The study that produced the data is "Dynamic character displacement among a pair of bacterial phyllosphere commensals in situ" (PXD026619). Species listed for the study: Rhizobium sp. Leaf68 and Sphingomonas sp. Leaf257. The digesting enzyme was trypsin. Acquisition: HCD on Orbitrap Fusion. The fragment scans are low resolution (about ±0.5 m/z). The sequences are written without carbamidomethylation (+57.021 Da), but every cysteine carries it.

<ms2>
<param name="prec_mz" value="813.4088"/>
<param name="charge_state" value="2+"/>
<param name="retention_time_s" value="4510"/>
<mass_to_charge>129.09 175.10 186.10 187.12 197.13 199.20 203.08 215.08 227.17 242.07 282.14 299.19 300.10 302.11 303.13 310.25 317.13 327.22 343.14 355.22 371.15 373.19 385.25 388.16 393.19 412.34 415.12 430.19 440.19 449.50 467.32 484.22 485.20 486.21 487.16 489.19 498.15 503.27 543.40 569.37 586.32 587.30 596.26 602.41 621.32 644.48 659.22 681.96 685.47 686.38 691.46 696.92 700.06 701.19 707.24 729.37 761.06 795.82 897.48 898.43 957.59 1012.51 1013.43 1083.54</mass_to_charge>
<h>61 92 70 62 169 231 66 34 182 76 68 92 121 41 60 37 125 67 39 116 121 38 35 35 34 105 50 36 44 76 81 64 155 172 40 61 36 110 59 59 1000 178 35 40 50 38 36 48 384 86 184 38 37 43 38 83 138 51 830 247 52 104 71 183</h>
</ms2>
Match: LLQGMADPDVPWQR (prob. 99%)
Formula: C72H112N20O21S
Theoretical neutral mass: 1624.8032 Da
Error: -0.1 ppm
Backbone bonds with an ion: 11 of 13
Source protein: Alpha/beta hydrolase (N4G62_02505, A0ABU5LLU0)
Protein positions: 184-197
Observed mass: 1624.803 Da
Order not shown by the fragments: P8-D9
Ions assigned:
y1	175.10
y2	303.13
y3	489.19
y4	586.32
y5	685.47
y7	897.48
y8	1012.51
y9	1083.54
b2	227.17
b3	355.22
b4	412.34
b5	543.40
b7	729.37
y4-NH3	569.37
y12-H2O^2	691.46
b6-H2O	596.26
a2	199.20
a3	327.22
y4 isotope	587.30
y5 isotope	686.38
y7 isotope	898.43
y8 isotope	1013.43